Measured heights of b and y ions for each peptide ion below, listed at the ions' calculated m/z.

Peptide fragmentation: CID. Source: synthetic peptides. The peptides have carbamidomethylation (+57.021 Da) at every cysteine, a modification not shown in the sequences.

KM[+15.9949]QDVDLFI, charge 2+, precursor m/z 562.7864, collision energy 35
996.471	2 "y8"
993.471	21 "b8"
849.435	3 "y7"
846.403	91 "b7"
733.319	10 "b6"
721.377	11 "y6"
618.292	29 "b5"
606.350	3 "y5"
519.223	10 "b4"
507.281	26 "y4"
497.239	100 "b8²⁺"
423.705	10 "b7²⁺"
404.196	2 "b3"
392.254	6 "y3"
279.170	46 "y2"
276.138	2 "b2"

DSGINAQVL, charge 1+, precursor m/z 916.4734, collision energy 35
785.379	100 "b8"
714.414	2 "y7"
686.310	28 "b7"
657.393	2 "y6"
558.252	9 "b6"
544.309	3 "y5"
487.215	3 "b5"
373.172	1 "b4"
359.229	1 "y3"

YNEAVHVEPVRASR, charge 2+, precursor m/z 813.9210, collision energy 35
1452.723	52 "b13"
1365.691	5 "b12"
1294.654	11 "b11"
1220.686	2 "y11"
1149.649	4 "y10"
1138.553	3 "b10"
1050.580	22 "y9"
942.432	70 "b8"
913.521	21 "y8"
732.389	7 "y13²⁺"
726.865	8 "b13²⁺"
714.321	44 "b6"
685.410	99 "y6"
683.349	3 "b12²⁺"
675.368	23 "y12²⁺"
647.831	4 "b11²⁺"
610.847	100 "y11²⁺"
577.262	11 "b5"
575.328	11 "y10²⁺"
525.794	17 "y9²⁺"
489.289	3 "y4"
478.193	12 "b4"
471.719	2 "b8²⁺"
457.264	2 "y8²⁺"
407.730	3 "y7²⁺"
407.156	12 "b3"
333.188	9 "y3"
278.114	11 "b2"
262.151	2 "y2"

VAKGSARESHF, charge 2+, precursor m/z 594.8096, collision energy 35
1018.506	3 "y9"
890.411	55 "y8"
886.474	9 "b9"
833.390	7 "y7"
799.442	15 "b8"
746.358	7 "y6"
675.321	3 "y5"
670.399	4 "b7"
545.275	29 "y10²⁺"
514.298	3 "b6"
512.270	100 "b10²⁺"
509.757	60 "y9²⁺"
445.709	6 "y8²⁺"
443.741	1 "b9²⁺"
443.261	2 "b5"
390.177	6 "y3"
356.229	2 "b4"
303.145	5 "y2"

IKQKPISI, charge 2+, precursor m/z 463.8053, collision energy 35
813.519	7 "y7"
795.509	7 "b7"
708.477	30 "b6"
685.424	100 "y6"
595.393	3 "b5"
557.366	25 "y5"
498.340	13 "b4"
429.271	34 "y4"
407.263	90 "y7²⁺"
398.258	31 "b7²⁺"
370.245	19 "b3"
354.742	5 "b6²⁺"
332.218	2 "y3"
298.200	2 "b5²⁺"
242.186	33 "b2"
219.134	18 "y2"

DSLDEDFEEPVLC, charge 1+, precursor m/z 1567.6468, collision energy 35
1452.620	1 "y12"
1389.606	100 "b12"
1365.588	2 "y11"
1276.522	69 "b11"
1252.504	2 "y10"
1177.453	3 "b10"
1137.477	2 "y9"
1080.400	80 "b9"
1008.434	4 "y8"
951.358	11 "b8"
893.407	5 "y7"
822.315	5 "b7"
746.339	4 "y6"
675.247	3 "b6"
617.296	11 "y5"
560.220	2 "b5"
488.254	22 "y4"

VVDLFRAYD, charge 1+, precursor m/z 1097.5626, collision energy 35
964.525	33 "b8"
899.426	5 "y7"
801.462	8 "b7"
784.399	100 "y6"
730.425	15 "b6"
671.315	3 "y5"
574.324	1 "b5"
524.246	2 "y4"
427.255	1 "b4"

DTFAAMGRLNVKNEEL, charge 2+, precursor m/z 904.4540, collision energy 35
1444.758	2 "y13"
1418.721	3 "b13"
1373.721	8 "y12"
1304.678	42 "b12"
1302.683	14 "y11"
1176.583	72 "b11"
1171.643	28 "y10"
1114.621	6 "y9"
1077.515	27 "b10"
963.472	20 "b9"
958.520	5 "y8"
850.388	27 "b8"
846.941	100 "y15²⁺"
845.436	13 "y7"
838.907	96 "b15²⁺"
796.417	15 "y14²⁺"
774.385	63 "b14²⁺"
731.393	17 "y6"
722.882	8 "y13²⁺"
709.864	35 "b13²⁺"
694.286	3 "b7"
687.364	10 "y12²⁺"
652.843	7 "b12²⁺"
651.845	5 "y11²⁺"
637.265	6 "b6"
632.325	37 "y5"
588.795	4 "b11²⁺"
586.325	3 "y10²⁺"
539.261	3 "b10²⁺"
506.225	9 "b5"
504.230	6 "y4"
482.239	3 "b9²⁺"
479.764	1 "y8²⁺"
435.187	7 "b4"
425.697	2 "b8²⁺"
390.187	2 "y3"
364.150	4 "b3"

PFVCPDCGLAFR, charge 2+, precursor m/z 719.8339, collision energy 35
1341.608	2 "y11"
1264.549	3 "b11"
1194.539	29 "y10"
1117.480	3 "b10"
1095.471	58 "y9"
1046.443	4 "b9"
935.440	100 "y8"
933.359	2 "b8"
876.338	3 "b7"
838.388	6 "y7"
723.361	3 "y6"
671.308	8 "y11²⁺"
601.280	3 "b5"
597.773	6 "y10²⁺"
563.330	5 "y5"
548.239	14 "y9²⁺"
506.309	3 "y4"
504.228	28 "b4"
468.224	3 "y8²⁺"
393.224	5 "y3"
362.184	1 "y6²⁺"
344.197	17 "b3"
322.187	3 "y2"
245.128	20 "b2"

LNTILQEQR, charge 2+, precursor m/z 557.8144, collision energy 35
1001.537	2 "y8"
940.510	6 "b8"
887.495	47 "y7"
812.451	15 "b7"
786.447	27 "y6"
683.409	9 "b6"
673.363	100 "y5"
501.272	8 "y8²⁺"
444.251	7 "y7²⁺"
442.266	20 "b4"
432.220	27 "y3"
337.185	1 "y5²⁺"
329.182	20 "b3"
303.178	17 "y2"
228.134	19 "b2"
175.119	3 "y1"

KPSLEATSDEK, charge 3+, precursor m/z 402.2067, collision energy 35
650.299	5 "y6"
626.351	4 "b6"
579.262	7 "y5"
555.314	12 "b5"
538.759	2 "y10²⁺"
529.754	16 "b10²⁺"
490.233	2 "y9²⁺"
478.214	9 "y4"
465.232	3 "b9²⁺"
426.271	4 "b4"
390.175	100 "y7²⁺"
364.203	13 "b7²⁺"
325.653	8 "y6²⁺"
313.679	8 "b6²⁺"
290.135	9 "y5²⁺"
278.160	5 "b5²⁺"
276.155	16 "y2"
239.611	2 "y4²⁺"
226.155	3 "b2"
147.113	2 "y1"

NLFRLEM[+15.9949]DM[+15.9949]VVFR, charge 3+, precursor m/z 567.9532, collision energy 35
929.422	1 "y7"
920.466	1 "b7"
794.405	2 "y12²⁺"
782.387	2 "y6"
773.430	2 "b6"
764.370	2 "b12²⁺"
737.863	100 "y11²⁺"
690.836	4 "b11²⁺"
664.328	8 "y10²⁺"
641.302	8 "b10²⁺"
591.768	7 "b9²⁺"
586.278	1 "y9²⁺"
531.304	2 "b4"
529.736	6 "y8²⁺"
520.324	6 "y4"
518.250	2 "b8²⁺"
465.215	3 "y7²⁺"
460.737	2 "b7²⁺"
421.256	9 "y3"
375.203	2 "b3"
322.187	4 "y2"
228.134	7 "b2"

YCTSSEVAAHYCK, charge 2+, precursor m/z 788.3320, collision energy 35
1429.551	22 "b12"
1269.521	25 "b11"
1252.563	100 "y11"
1151.515	57 "y10"
1106.457	43 "b10"
1064.483	43 "y9"
977.451	26 "y8"
969.398	12 "b9"
898.361	12 "b8"
848.408	44 "y7"
827.324	8 "b7"
749.340	78 "y6"
728.256	7 "b6"
715.279	12 "b12²⁺"
706.800	33 "y12²⁺"
678.303	47 "y5"
635.264	2 "b11²⁺"
626.785	19 "y11²⁺"
607.266	62 "y4"
599.213	11 "b5"
576.261	6 "y10²⁺"
553.732	5 "b10²⁺"
532.745	9 "y9²⁺"
512.181	9 "b4"
489.229	6 "y8²⁺"
470.207	32 "y3"
425.149	12 "b3"
424.708	3 "y7²⁺"
375.174	2 "y6²⁺"
324.101	32 "b2"
307.143	24 "y2"

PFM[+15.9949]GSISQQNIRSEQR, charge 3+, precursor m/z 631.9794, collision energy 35
898.939	24 "y15²⁺"
825.405	100 "y14²⁺"
796.380	13 "b14²⁺"
788.437	2 "y6"
751.887	80 "y13²⁺"
723.376	12 "y12²⁺"
688.343	1 "b12²⁺"
679.860	13 "y11²⁺"
623.318	16 "y10²⁺"
579.802	4 "y9²⁺"
536.217	2 "b5"
519.252	1 "y4"
515.773	3 "y8²⁺"
451.744	1 "y7²⁺"
449.185	1 "b4"
392.164	8 "b3"
303.178	10 "y2"
245.128	8 "b2"